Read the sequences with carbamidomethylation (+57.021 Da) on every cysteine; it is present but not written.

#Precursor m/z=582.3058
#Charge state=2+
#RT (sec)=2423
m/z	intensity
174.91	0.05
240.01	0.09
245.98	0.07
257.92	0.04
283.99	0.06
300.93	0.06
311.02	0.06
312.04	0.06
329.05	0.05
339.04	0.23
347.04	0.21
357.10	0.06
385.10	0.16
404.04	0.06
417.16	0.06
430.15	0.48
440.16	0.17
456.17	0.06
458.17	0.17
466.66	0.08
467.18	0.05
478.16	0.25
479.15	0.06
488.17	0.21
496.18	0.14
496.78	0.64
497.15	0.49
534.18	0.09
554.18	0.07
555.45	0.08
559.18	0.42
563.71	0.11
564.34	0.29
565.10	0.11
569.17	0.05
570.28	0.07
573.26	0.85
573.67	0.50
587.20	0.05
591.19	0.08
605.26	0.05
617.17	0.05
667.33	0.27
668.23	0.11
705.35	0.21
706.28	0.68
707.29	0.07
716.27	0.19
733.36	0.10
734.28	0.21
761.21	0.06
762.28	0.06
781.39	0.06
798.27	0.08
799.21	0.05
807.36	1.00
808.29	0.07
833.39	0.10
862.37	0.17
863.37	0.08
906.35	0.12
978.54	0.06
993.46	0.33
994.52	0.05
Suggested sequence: AVSVTFEPSAR
Certainty: 0.99
Other possibilities: none
PTMs: none | Formula: C51H82N14O17 | Theoretical neutral mass: 1162.5982 Da | Share of listed intensity explained: 56% | Bonds covered: 8 of 10 | Source protein: Cupin domain-containing protein (HLI17_07195, A0A7Y2R2E5)
Fragment matches: 174.91 (y1), 245.98 (y2), 430.15 (y4), 559.18 (y5), 706.28 (y6), 807.36 (y7), 906.35 (y8), 993.46 (y9), 497.15 (y9++), 257.92 (b3), 357.10 (b4), 458.17 (b5), 605.26 (b6), 734.28 (b7), 488.17 (y9-H2O++), 240.01 (b3-H2O), 339.04 (b4-H2O), 440.16 (b5-H2O), 587.20 (b6-H2O), 716.27 (b7-H2O), 329.05 (a4), 573.26 (parent-H2O++), 707.29 (y6 isotope), 808.29 (y7 isotope), 994.52 (y9 isotope)

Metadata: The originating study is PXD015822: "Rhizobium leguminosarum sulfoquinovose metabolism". Organism(s): Rhizobium cf. leguminosarum. The study examines how Rhizobium leguminosarum metabolises sulfoquinovose by comparing whole-cell proteomes of cultures grown with and without sulfoquinovose. Five biological replicates per growth condition were analysed by label-free quantification. Experimental condition: material: whole cell lysate; treatment: sulfoquinovose. enzyme=trypsin. Acquisition: CID on LTQ Orbitrap Elite. The fragment scans are low resolution (about ±0.5 m/z).